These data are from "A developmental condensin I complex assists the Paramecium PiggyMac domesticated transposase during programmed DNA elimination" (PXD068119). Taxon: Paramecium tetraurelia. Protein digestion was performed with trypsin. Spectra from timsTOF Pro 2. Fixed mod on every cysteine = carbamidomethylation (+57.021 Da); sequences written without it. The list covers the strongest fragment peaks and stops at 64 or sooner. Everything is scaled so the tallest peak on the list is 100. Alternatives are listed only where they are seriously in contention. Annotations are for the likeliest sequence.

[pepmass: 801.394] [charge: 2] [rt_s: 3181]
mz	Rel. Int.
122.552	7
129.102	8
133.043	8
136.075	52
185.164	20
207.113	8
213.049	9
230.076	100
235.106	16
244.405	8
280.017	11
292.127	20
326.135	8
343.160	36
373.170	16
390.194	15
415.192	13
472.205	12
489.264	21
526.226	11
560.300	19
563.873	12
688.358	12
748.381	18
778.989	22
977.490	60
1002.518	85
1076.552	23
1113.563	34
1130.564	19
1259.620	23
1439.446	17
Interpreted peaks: y3 at 390.194 | y4 at 489.264 | y5 at 560.300 | y6 at 688.358 | y9 at 1002.518 | y10 at 1130.564 | y11 at 1259.620 | b2 at 230.076 | b3 at 343.160 | b4 at 472.205 | y1-H2O at 129.102 | y3-NH3 at 373.170 | b2-NH3 at 213.049 | b3-NH3 at 326.135
Candidate: DNLEQSLNQAVQDK [99%]
Molecular formula: C65H108N20O27 | Calculated monoisotopic mass: 1600.7693 Da | Explained intensity: 52% | Measured neutral mass: 1600.773 Da | Order not shown by the fragments: D1-N2, S6-N8, Q12-K14